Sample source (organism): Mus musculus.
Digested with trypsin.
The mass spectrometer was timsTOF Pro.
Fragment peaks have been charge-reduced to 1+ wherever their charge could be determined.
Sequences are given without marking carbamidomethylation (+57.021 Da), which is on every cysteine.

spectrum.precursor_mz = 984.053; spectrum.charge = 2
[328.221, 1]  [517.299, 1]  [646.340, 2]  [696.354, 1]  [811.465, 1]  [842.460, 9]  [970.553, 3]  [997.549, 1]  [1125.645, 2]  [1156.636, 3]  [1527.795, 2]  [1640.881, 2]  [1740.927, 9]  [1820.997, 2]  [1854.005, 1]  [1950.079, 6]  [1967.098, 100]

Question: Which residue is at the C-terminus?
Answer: Lysine, symbol K.

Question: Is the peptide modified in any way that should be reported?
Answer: No modification to report.

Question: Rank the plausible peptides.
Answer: LITINQQWKPVEELQK (99%)

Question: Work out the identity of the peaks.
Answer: 328.221 b3; 517.299 y4; 646.340 y5; 696.354 PVEELQ internal; 811.465 b7; 842.460 y7; 970.553 y8; 997.549 b8; 1125.645 b9; 1156.636 y9; 1740.927 y14; 1820.997 b15; 1854.005 y15; 1967.098 prec

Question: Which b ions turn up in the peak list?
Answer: b3, b7, b8, b9 and b15.

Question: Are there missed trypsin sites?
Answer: No, none.

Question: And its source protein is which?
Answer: Normal mucosa of esophagus-specific gene 1 protein (Nmes1, Q810Q5), residues 62 to 77.